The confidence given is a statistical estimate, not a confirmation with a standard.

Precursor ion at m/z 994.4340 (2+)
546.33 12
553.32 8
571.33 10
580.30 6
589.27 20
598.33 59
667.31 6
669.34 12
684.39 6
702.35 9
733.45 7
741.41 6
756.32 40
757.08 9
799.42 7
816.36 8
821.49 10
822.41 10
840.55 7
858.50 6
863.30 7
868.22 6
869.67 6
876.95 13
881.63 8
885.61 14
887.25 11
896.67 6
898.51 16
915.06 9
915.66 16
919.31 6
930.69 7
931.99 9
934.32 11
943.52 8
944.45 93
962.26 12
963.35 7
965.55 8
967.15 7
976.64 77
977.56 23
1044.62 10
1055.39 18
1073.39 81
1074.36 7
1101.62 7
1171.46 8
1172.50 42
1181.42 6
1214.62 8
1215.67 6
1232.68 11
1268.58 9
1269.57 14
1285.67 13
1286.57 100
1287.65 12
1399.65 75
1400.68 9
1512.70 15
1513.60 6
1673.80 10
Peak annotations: y5 at 669.34, y6 at 756.32, y7 at 887.25, y8 at 944.45, y9 at 1073.39, y10 at 1172.50, y11 at 1286.57, y12 at 1399.65, y13 at 1512.70, y14²⁺ at 821.49, y15²⁺ at 885.61, b5 at 589.27, b6 at 702.35, b7 at 816.36, b9 at 1044.62, b10 at 1101.62, b11 at 1232.68, b15 at 1673.80, y9-H2O at 1055.39, y11-H2O at 1268.58, y11-NH3 at 1269.57, b5-H2O at 571.33, b6-H2O at 684.39, b7-NH3 at 799.42, b8-NH3 at 898.51, b11-H2O at 1214.62, y9 iso1 at 1074.36, y11 iso1 at 1287.65, y12 iso1 at 1400.68, y13 iso1 at 1513.60
Peptide: MSQEILNVEGMSC[Carbamidomethyl]GHC[Carbamidomethyl]K[Label:13C(6)15N(2)] (confident)
Modifications: carbamidomethylation on C13, carbamidomethylation on C16 and a heavy SILAC label on K17
Chemical formula: C72[13C]6H130N22[15N]2O28S4
Calculated monoisotopic mass: 1986.8511 Da
Intensity explained: 62%
From protein: Copper chaperone CopZ (copZ, A6QK48)
Species: Staphylococcus aureus
Precursor neutral mass: 1986.853 Da

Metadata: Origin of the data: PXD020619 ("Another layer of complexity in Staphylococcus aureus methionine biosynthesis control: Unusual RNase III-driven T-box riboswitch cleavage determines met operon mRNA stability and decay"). Sample organism: Staphylococcus aureus subsp. aureus str. Newman. Digestion was done with trypsin. Precursors were fragmented using CID. Low-resolution MS/MS; allow 0.5 m/z on fragment masses.